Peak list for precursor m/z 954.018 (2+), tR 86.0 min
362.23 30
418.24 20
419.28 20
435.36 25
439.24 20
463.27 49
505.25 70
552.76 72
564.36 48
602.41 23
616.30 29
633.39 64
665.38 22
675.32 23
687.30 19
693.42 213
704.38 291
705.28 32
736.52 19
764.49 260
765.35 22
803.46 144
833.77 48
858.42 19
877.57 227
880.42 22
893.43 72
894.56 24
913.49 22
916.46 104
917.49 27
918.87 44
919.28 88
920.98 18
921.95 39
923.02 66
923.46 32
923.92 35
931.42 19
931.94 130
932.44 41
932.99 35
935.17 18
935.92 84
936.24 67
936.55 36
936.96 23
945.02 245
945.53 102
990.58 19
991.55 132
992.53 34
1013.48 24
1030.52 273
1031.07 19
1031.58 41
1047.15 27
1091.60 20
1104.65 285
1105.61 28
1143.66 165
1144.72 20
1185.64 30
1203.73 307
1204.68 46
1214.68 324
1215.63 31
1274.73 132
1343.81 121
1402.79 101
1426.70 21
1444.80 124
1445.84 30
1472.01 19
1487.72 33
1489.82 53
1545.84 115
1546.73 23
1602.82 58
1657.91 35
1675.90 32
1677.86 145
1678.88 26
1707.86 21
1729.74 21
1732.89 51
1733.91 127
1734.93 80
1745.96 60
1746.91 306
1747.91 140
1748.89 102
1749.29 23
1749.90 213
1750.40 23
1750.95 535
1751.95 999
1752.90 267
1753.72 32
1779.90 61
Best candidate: (tmtpro)-GTTEAINLVAQSWGR, confident, 99%
Chemical formula: C77[13C]7H136N22[15N]2O26; Bond coverage: 14 of 14; Protein: cysteine desulfurase (KY5_2745, A0A291Q8G7); Species: Streptomyces formicae; Order taken from the database: none
What each peak is:
mz,ion
418.24,y3
505.25,y4
633.39,y5
704.38,y6
803.46,y7
916.46,y8
1030.52,y9
1143.66,y10
1214.68,y11
1343.81,y12
1444.80,y13
1545.84,y14
362.23,b1
463.27,b2
564.36,b3
693.42,b4
764.49,b5
877.57,b6
991.55,b7
1104.65,b8
1203.73,b9
1274.73,b10
1402.79,b11
1489.82,b12
1675.90,b13
1732.89,b14
616.30,y5-NH3
1013.48,y9-NH3
1426.70,y13-H2O
675.32,b4-H2O
1185.64,b9-H2O
1657.91,b13-H2O
435.36,a2
665.38,a4
945.02,prec-H2O^2+
705.28,y6 13C
765.35,b5 13C
917.49,y8 13C
992.53,b7 13C
1105.61,b8 13C
1144.72,y10 13C
1204.68,b9 13C
1215.63,y11 13C
1445.84,y13 13C
1546.73,y14 13C

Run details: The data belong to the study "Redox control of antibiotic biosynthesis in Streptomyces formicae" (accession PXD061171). Taxonomy: Streptomyces formicae. Sample details: material: whole-cell biomass; medium: SFM agar; time: 5 days growth. For digestion, trypsin was used. MS/MS on Orbitrap Eclipse, fragmentation by CID. Fragment tolerance: 0.5 m/z.